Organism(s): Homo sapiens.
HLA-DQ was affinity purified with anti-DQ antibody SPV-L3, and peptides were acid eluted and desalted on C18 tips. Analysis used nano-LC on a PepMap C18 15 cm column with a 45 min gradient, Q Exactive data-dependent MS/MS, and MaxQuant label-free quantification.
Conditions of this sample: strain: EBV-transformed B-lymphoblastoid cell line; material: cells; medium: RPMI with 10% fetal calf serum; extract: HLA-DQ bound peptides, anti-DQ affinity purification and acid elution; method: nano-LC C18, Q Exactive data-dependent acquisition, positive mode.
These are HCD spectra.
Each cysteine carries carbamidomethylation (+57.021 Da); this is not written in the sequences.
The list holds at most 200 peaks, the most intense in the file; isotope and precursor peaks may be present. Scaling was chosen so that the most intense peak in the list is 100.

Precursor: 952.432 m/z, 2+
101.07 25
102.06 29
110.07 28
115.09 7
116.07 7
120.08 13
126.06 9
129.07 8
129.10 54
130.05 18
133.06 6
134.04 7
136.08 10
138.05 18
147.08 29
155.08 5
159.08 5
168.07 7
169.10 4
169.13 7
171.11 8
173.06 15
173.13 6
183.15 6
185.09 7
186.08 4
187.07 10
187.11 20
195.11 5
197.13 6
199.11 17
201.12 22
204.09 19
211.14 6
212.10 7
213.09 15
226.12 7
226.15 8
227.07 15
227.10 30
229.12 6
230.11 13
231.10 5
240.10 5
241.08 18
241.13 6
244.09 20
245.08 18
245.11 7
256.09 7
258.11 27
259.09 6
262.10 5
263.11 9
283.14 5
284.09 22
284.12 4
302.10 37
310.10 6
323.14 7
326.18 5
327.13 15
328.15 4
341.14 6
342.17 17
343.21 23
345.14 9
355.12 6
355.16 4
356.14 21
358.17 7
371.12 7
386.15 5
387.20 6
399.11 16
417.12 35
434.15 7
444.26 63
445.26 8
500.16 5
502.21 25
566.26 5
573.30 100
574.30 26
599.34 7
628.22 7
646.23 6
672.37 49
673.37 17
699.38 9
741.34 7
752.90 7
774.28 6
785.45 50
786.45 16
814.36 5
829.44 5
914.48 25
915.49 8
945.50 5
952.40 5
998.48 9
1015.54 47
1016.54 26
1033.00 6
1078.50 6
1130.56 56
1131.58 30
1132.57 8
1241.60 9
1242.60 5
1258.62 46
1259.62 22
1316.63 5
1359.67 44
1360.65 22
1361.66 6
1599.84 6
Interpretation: DGEDQTQDTELVETRPA
Match probability: 99%
Modifications: none; Intensity explained: 58%; Cleavages seen: 14 of 16; Order not fixed by the main ion series: D1-G2, P16-A17
Annotated peaks:
101.07,imm. Q
102.06,imm. E
159.08,GE-CO internal
169.10,y2-H2O
173.06,b2
187.07,GE internal
187.11,y2
201.12,VE-CO internal
212.10,QT-H2O internal
213.09,TE-H2O internal
227.07,ED-H2O internal
229.12,VE internal
230.11,QT internal
231.10,TE internal
244.09,DQ internal
245.08,ED internal
284.09,b3-H2O
302.10,b3
327.13,DQT-H2O internal
343.21,y3
345.14,DQT internal
387.20,ETR internal
399.11,b4-H2O
417.12,b4
444.26,y4
445.26,y4 isotope
573.30,y5
574.30,y5 isotope
628.22,b6-H2O
646.23,b6
672.37,y6
673.37,y6 isotope
774.28,b7
785.45,y7
786.45,y7 isotope
914.48,y8
915.49,y8 isotope
1015.54,y9
1016.54,y9 isotope
1130.56,y10
1241.60,y11-NH3
1242.60,y11-NH3 isotope
1258.62,y11
1259.62,y11 isotope
1359.67,y12